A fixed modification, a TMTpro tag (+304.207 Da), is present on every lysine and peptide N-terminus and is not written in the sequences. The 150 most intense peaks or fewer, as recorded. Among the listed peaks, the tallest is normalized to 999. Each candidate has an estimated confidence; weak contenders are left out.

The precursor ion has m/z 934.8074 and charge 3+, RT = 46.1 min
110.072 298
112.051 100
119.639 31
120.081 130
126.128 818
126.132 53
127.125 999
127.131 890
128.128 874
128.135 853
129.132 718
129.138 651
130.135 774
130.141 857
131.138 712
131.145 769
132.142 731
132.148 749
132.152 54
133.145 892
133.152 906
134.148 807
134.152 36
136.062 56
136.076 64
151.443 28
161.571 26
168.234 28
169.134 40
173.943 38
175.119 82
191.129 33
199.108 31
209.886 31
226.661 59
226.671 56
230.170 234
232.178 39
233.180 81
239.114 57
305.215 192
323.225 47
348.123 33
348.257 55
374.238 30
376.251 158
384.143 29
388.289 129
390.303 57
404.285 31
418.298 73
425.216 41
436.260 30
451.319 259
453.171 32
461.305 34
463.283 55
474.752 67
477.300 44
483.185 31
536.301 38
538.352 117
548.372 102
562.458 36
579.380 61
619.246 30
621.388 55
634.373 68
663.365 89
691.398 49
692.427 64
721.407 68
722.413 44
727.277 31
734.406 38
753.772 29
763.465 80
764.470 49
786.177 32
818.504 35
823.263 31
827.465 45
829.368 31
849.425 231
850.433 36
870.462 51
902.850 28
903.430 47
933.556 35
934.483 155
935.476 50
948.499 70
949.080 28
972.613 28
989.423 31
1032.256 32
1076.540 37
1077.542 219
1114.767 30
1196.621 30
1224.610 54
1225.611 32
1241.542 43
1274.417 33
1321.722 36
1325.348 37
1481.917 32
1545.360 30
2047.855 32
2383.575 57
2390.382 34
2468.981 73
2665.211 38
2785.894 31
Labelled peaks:
451.319	y1
538.352	y2
827.465	y5
376.251	b1
477.300	b2
663.365	b4
734.406	b5
849.425	b6
948.499	b7
1077.542	b8
1224.610	b9
903.430	b14(2+)
621.388	y3-64
692.427	y4-64
763.465	y5-64
348.257	a1
1196.621	a9
453.171	internal HEDA
483.185	internal THED
110.072	H immonium
120.081	F immonium
305.215	whole tag
126.128	reporter
126.132	reporter
127.125	reporter
127.131	reporter
128.128	reporter
128.135	reporter
129.132	reporter
129.138	reporter
130.135	reporter
130.141	reporter
131.138	reporter
131.145	reporter
132.142	reporter
132.148	reporter
132.152	reporter
133.145	reporter
133.152	reporter
134.148	reporter
134.152	reporter
764.470	y5-64 13C
850.433	b6 13C
1225.611	b9 13C
Rank 1: ATGEADVEFVTHEDAVAAM[Oxidation]SK
Confidence: secure, 99%
Molecular formula: C108[13C]14H194N26[15N]4O42S | Monoisotopic mass: 2801.4039 Da | Error: -1.2 ppm | Matched intensity: 82% | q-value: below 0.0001 | From protein: Heterogeneous nuclear ribonucleoprotein H3 (HNRNPH3, P31942) | Protein's organism: Homo sapiens | Measured neutral mass: 2801.400 Da | Order taken from the database: G3-E4, V10-D14, A15-V16, A17-M19

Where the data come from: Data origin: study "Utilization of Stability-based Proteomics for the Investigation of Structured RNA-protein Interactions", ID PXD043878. Origin (species): Homo sapiens. Recorded for this sample: strain: LNCaP; material: nuclear lysate. The protease here was trypsin. MS2 spectra: HCD, acquired on Orbitrap Exploris 480.